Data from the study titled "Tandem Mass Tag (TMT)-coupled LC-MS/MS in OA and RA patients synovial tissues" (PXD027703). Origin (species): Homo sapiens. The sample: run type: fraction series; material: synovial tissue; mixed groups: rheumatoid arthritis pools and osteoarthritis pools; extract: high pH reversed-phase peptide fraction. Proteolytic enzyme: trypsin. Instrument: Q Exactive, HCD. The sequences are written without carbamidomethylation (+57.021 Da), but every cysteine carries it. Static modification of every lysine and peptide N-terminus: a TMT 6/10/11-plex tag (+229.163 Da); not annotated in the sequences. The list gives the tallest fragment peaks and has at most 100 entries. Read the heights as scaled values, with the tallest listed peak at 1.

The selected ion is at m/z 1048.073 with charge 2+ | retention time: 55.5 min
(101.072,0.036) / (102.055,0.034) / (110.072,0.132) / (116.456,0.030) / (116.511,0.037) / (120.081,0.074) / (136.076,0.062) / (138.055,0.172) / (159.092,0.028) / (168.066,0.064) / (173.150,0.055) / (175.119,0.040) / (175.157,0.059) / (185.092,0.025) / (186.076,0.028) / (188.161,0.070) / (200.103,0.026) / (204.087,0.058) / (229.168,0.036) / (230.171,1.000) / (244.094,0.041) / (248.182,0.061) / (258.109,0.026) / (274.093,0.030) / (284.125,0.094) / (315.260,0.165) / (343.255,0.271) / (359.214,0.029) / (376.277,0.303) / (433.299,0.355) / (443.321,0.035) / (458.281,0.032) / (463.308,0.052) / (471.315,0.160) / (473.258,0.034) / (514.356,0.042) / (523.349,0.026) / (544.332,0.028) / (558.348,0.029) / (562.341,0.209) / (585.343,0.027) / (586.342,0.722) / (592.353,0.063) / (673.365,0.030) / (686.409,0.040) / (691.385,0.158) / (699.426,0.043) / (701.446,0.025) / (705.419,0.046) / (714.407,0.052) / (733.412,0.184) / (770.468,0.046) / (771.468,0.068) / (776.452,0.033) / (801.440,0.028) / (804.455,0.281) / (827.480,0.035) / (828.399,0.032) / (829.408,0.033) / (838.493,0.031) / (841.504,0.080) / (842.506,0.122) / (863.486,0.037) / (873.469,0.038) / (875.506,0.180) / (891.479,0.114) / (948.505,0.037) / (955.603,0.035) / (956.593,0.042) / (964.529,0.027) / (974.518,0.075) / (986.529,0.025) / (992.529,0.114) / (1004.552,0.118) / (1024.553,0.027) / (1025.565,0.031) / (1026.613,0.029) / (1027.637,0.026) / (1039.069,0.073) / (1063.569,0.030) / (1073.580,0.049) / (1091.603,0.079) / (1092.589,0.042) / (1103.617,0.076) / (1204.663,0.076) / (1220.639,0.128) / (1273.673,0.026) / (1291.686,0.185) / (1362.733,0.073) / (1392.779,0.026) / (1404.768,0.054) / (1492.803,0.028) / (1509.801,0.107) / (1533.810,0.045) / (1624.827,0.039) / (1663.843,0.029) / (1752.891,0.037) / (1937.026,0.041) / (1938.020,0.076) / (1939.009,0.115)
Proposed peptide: LQDFASTVEALEEGK (very high)
Modifications: only the fixed ones
Monoisotopic mass: 2094.1250 Da
Share of listed intensity explained: 68%
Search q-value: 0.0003
Source protein: Myosin-11 (MYH11, P35749)
Position in protein: 1380-1394
Species: Homo sapiens
Observed mass: 2094.131 Da
Residues the ladder does not order: none
Explained peaks: immonium Q = 101.07, immonium E = 102.06, immonium F = 120.08, cleaved tag = 230.17, QD internal = 244.09, a1 = 315.26, b1 = 343.26, y1 = 376.28, y2 = 433.30, a2 = 443.32, b2 = 471.32, y3-H2O = 544.33, a3 = 558.35, y3 = 562.34, b3 = 586.34, y4 = 691.39, a4 = 705.42, b4 = 733.41, a5 = 776.45, b5 = 804.46, a6 = 863.49, b6-H2O = 873.47, y6 = 875.51, b6 = 891.48, a7 = 964.53, b7-H2O = 974.52, b7 = 992.53, y7 = 1004.55, parent-H2O^2+ = 1039.07, b8-H2O = 1073.58, b8 = 1091.60, y8 = 1103.62, y9 = 1204.66, b9 = 1220.64, b10-H2O = 1273.67, b10 = 1291.69, y11 = 1362.73, b11 = 1404.77, y12 = 1509.80, b12 = 1533.81, y13 = 1624.83, y14 = 1752.89